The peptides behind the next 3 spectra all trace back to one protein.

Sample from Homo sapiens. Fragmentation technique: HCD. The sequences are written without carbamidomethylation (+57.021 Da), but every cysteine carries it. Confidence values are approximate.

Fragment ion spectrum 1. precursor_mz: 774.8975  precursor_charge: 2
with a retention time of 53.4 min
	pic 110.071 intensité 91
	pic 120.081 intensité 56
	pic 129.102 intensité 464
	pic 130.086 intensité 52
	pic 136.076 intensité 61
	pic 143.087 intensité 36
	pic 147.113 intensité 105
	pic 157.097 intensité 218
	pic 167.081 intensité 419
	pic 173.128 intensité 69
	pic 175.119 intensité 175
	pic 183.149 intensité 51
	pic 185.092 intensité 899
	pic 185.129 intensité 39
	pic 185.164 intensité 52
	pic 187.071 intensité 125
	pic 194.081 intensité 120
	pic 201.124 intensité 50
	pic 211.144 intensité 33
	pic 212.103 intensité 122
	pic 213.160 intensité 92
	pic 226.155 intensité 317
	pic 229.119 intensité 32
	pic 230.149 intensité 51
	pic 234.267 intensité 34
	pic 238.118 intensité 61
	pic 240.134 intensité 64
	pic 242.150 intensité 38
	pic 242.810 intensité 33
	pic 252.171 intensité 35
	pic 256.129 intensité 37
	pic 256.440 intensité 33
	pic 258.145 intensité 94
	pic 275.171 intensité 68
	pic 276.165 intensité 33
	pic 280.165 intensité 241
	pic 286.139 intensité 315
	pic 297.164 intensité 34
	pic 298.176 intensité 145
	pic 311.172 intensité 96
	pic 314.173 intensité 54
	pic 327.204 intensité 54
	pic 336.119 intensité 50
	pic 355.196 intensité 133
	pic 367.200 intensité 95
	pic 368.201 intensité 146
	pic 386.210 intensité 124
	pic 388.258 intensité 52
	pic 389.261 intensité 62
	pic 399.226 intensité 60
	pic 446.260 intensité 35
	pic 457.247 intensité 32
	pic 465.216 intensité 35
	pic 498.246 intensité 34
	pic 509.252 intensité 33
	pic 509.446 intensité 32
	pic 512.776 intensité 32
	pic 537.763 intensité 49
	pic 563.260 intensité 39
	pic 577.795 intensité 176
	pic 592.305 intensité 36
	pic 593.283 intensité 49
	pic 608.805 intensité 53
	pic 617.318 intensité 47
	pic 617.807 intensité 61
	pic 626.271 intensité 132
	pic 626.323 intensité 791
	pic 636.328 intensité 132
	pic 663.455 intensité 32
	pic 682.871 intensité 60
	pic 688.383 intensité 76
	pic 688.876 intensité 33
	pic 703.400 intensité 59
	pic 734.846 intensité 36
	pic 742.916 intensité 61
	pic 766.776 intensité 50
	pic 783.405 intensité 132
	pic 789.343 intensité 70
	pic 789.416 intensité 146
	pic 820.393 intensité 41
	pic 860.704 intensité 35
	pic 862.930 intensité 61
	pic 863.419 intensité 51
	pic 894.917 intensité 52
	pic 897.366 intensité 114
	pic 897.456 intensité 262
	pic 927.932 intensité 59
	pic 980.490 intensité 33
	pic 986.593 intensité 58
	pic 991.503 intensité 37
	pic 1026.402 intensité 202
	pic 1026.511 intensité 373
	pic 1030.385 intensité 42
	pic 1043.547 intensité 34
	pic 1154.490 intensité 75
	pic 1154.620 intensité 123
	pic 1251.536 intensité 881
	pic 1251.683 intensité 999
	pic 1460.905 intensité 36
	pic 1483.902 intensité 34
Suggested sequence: PSIPKENFSCLTR (0.90)
Annotated peaks: 175.119: y1, 276.165: y2, 577.795: y9++, 626.323: y10++, 185.092: b2, 298.176: b3, 457.247: b8++, 617.318: y10-H2O++, 617.807: y10-NH3++, 167.081: b2-H2O, 280.165: b3-H2O, 157.097: a2, 355.196: int PKE, 120.081: F immonium

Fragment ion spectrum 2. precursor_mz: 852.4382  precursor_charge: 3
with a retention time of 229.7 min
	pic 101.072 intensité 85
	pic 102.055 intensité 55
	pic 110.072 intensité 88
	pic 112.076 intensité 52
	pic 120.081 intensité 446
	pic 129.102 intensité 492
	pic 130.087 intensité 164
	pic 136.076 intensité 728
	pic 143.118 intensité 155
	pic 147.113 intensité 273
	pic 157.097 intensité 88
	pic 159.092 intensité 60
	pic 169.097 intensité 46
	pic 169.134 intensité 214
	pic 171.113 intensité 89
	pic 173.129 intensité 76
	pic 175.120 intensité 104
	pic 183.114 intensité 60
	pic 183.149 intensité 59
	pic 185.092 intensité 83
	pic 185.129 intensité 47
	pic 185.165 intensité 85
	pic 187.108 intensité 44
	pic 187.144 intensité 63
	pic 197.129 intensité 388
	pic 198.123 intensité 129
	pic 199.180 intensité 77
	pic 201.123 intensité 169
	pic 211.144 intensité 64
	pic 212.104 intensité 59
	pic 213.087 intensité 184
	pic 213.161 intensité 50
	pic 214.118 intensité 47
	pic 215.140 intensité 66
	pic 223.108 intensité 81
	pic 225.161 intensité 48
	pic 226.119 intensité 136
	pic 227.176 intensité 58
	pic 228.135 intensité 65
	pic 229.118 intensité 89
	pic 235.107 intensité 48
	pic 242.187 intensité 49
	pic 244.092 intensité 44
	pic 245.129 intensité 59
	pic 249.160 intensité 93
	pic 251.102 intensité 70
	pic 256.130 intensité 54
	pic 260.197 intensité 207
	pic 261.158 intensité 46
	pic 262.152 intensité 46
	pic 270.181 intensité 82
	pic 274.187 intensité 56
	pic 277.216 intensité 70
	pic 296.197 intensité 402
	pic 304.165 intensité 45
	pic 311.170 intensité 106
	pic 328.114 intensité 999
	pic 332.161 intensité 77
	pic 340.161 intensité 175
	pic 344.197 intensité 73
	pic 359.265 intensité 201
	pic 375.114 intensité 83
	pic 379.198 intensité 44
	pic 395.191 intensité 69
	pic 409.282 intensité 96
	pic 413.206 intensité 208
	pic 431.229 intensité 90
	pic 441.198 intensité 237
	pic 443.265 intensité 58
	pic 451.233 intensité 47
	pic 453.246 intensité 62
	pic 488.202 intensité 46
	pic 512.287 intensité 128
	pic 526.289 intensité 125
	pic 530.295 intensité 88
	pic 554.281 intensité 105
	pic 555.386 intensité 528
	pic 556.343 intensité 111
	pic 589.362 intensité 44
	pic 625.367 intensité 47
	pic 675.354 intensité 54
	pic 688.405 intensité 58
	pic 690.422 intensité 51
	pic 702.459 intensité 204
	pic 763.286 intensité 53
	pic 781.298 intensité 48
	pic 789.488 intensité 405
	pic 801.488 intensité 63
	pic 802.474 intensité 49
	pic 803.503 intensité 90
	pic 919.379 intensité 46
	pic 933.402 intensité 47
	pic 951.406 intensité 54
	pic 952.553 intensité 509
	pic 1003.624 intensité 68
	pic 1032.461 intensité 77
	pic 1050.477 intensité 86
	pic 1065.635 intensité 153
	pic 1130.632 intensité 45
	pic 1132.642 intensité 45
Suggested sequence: GVISDGN(deam)SYGVPDDLLYSFPVVIK (0.99)
Annotated peaks: 147.113: y1, 260.197: y2, 359.265: y3, 555.386: y5, 702.459: y6, 789.488: y7, 952.553: y8, 1065.635: y9, 157.097: b2, 270.181: b3, 951.406: b10, 1050.477: b11, 130.087: y1-NH3, 933.402: b10-H2O, 1032.461: b11-H2O, 129.102: a2, 242.187: a3, 296.197: int PVV, 328.114: int PDD, 332.161: int SFP, 344.197: int FPV, 375.114: int SDGN(deam), 409.282: int PVVI, 431.229: int SFPV, 441.198: int PDDL, 443.265: int FPVV, 554.281: int PDDLL, 120.081: F immonium, 136.076: Y immonium

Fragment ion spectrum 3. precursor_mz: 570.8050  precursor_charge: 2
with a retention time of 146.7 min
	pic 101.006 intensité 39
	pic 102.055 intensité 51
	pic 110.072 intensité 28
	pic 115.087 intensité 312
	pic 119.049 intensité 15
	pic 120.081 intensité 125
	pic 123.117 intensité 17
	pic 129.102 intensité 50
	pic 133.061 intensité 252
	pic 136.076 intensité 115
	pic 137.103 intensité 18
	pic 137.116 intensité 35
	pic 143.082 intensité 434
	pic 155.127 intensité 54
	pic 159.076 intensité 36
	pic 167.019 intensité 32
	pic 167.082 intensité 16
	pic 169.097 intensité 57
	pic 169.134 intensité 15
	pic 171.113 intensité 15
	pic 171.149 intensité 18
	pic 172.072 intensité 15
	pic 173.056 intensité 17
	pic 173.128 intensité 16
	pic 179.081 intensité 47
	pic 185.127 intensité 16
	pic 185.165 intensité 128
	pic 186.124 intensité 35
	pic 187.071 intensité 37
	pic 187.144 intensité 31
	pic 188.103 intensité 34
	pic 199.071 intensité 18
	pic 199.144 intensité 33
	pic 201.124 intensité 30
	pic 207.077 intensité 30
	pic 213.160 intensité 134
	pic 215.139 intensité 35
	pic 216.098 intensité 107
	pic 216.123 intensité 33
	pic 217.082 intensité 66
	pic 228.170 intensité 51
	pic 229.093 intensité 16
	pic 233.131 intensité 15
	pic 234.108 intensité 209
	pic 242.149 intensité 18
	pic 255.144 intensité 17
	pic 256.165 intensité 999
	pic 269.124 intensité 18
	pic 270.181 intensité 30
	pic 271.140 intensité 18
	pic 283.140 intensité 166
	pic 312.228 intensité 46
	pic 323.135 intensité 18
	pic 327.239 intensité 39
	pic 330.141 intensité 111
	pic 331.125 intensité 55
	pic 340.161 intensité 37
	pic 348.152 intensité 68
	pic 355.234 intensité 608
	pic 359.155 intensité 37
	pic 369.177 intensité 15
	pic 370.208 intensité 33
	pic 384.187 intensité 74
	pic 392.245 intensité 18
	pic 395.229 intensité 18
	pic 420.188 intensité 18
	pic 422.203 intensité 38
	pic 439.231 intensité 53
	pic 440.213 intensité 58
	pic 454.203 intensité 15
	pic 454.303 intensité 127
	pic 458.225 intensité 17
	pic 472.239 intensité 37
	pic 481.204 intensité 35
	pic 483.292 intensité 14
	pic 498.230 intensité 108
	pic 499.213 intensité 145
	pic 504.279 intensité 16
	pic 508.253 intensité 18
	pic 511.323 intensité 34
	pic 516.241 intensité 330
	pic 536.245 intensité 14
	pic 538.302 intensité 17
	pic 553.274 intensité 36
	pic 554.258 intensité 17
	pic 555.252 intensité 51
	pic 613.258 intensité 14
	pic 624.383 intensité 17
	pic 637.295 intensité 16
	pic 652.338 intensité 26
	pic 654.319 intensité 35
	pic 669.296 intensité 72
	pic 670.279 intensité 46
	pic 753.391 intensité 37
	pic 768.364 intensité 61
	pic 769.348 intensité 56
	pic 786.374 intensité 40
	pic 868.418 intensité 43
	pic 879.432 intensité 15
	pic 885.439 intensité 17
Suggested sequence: (carb)-VIVVGNPANTN (0.99)
Annotated peaks: 133.061: y1, 234.108: y2, 348.152: y3, 516.241: y5, 786.374: y8, 885.439: y9, 143.082: b1, 256.165: b2, 355.234: b3, 454.303: b4, 511.323: b5, 216.098: y2-H2O, 217.082: y2-NH3, 330.141: y3-H2O, 331.125: y3-NH3, 498.230: y5-H2O, 499.213: y5-NH3, 613.258: y6-NH3, 669.296: y7-H2O, 670.279: y7-NH3, 768.364: y8-H2O, 769.348: y8-NH3, 868.418: y9-NH3, 115.087: a1, 228.170: a2, 327.239: a3, 169.097: int PA, 171.149: int VV-CO, 172.072: int GN, 185.165: int IV-CO, 199.144: int VV, 213.160: int IV, 269.124: int GNP, 271.140: int VGN, 283.140: int NPA, 312.228: int IVV, 340.161: int GNPA, 370.208: int VVGN, 384.187: int PANT

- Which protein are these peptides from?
  Malate dehydrogenase, cytoplasmic (MDH1, P40925).

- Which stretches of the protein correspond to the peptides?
  VIVVGNPANTN (126-136), PSIPKENFSCLTR (145-157), GVISDGNSYGVPDDLLYSFPVVIK (270-293).

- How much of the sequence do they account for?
  Coverage 14% (48/334 residues).